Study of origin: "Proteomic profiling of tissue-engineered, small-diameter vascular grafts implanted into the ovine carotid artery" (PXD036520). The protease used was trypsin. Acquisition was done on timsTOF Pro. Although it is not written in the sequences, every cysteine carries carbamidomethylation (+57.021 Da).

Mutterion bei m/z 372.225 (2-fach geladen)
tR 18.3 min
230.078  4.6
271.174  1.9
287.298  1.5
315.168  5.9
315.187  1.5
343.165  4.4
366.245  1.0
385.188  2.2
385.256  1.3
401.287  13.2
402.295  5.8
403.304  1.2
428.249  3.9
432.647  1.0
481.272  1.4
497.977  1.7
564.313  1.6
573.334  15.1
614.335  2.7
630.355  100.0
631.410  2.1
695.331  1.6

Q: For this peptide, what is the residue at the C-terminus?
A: Arginine, symbol R.

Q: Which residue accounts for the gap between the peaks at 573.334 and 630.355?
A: Here the gap is 57.021, a match for glycine (G) with its residue mass of 57.021.

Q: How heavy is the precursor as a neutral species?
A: 742.435 Da. Working: subtract the proton mass 1.00728 from the m/z, then multiply by 2.

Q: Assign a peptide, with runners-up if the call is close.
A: LGGDLLR
Confidence: probable, 95%

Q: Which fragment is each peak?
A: 230.08 -> int GGD, 271.17 -> y2-NH3, 315.17 -> a4, 343.17 -> b4, 401.29 -> y3, 573.33 -> y5, 630.36 -> y6

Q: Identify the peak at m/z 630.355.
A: m/z 630.355 is identified as y6, representing the last 6 residues (GGDLLR), charge 1+.